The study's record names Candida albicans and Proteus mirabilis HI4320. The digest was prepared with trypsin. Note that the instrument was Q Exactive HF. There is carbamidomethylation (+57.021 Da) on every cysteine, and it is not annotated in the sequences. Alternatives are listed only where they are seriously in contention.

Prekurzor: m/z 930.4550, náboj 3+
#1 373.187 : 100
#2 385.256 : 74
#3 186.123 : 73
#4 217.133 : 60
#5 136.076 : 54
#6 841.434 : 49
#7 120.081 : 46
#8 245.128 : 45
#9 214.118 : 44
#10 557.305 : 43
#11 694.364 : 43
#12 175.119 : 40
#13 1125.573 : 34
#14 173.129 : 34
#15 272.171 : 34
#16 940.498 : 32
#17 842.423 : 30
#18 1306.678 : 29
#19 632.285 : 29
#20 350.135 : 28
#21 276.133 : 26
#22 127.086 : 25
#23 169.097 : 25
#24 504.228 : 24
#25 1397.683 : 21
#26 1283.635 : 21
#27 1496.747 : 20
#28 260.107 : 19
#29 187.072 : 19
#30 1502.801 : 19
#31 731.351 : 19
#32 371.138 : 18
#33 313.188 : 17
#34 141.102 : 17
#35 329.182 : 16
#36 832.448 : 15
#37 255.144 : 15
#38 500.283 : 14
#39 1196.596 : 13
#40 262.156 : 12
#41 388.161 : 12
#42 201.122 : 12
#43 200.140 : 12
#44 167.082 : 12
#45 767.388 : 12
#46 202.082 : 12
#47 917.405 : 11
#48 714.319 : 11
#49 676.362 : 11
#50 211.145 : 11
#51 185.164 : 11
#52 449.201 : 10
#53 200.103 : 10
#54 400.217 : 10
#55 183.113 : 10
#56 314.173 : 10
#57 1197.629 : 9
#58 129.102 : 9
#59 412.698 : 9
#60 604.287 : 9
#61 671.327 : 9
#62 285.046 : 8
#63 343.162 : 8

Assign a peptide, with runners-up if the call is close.
1) NVPFQMQVGEYVNSAGQVFHGDIPR (prob. 0.99)

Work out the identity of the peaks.
mz,ion
175.119,y1
272.171,y2
385.256,y3
500.283,y4
557.305,y5
694.364,y6
841.434,y7
940.498,y8
1125.573,y10
1283.635,y12
1397.683,y13
1496.747,y14
214.118,b2
255.144,y2-NH3
676.362,y6-H2O
186.123,a2
187.072,int. GE
202.082,int. NS
211.145,int. IP
217.133,int. PF-CO
245.128,int. PF
260.107,int. QM
276.133,int. FQ
350.135,int. GEY
373.187,int. PFQ
388.161,int. QMQ
449.201,int. VGEY
504.228,int. PFQM
632.285,int. PFQMQ
731.351,int. PFQMQV
120.081,immonium F
136.076,immonium Y

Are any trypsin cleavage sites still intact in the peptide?
No.